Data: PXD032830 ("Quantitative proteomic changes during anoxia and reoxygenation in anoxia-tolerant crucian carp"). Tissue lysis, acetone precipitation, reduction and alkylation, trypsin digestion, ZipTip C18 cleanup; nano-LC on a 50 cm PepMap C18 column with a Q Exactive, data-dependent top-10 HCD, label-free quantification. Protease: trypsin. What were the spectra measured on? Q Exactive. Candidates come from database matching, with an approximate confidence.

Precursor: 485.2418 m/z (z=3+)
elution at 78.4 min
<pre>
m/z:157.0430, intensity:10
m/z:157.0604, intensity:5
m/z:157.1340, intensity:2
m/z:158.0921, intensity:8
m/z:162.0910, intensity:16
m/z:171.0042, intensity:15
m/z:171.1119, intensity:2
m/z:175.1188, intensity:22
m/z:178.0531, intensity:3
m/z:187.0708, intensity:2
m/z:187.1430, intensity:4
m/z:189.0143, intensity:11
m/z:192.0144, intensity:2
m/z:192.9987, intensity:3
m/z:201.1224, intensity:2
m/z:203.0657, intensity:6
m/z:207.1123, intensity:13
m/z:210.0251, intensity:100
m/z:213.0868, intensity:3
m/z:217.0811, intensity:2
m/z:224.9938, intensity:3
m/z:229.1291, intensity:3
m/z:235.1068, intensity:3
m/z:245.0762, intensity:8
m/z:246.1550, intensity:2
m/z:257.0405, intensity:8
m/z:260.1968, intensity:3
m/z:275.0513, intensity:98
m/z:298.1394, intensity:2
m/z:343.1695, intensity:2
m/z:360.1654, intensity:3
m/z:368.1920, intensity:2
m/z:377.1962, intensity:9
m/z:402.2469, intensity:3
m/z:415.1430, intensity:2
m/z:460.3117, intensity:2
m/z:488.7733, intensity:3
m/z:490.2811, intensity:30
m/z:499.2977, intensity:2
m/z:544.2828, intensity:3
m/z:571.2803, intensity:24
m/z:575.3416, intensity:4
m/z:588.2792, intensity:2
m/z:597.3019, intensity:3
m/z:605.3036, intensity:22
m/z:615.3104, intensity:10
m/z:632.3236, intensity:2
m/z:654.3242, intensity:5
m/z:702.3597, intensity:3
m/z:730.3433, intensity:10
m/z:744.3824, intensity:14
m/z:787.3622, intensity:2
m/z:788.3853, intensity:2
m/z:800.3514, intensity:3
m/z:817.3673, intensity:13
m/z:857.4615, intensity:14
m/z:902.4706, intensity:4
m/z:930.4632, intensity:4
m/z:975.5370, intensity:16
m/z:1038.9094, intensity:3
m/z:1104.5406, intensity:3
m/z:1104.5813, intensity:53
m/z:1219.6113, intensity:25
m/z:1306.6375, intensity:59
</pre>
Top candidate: FSDETLRDIMAR, probability 0.99
Modified residues: none
Theoretical neutral mass: 1452.7031 Da
Mass error: +0.3 ppm
Bonds covered: 9 of 11
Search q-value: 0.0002
Peak labels: 158.0921 y1-17, 175.1188 y1, 203.0657 SD internal, 207.1123 a2, 217.0811 DE-28 internal, 229.1291 y2-17, 235.1068 b2, 245.0762 DE internal, 246.1550 y2, 360.1654 y3-17, 377.1962 y3, 490.2811 y4, 544.2828 y9-17^2, 588.2792 y5-17, 605.3036 y5, 744.3824 y6-17, 857.4615 y7-17, 975.5370 y8, 1104.5813 y9, 1219.6113 y10, 1306.6375 y11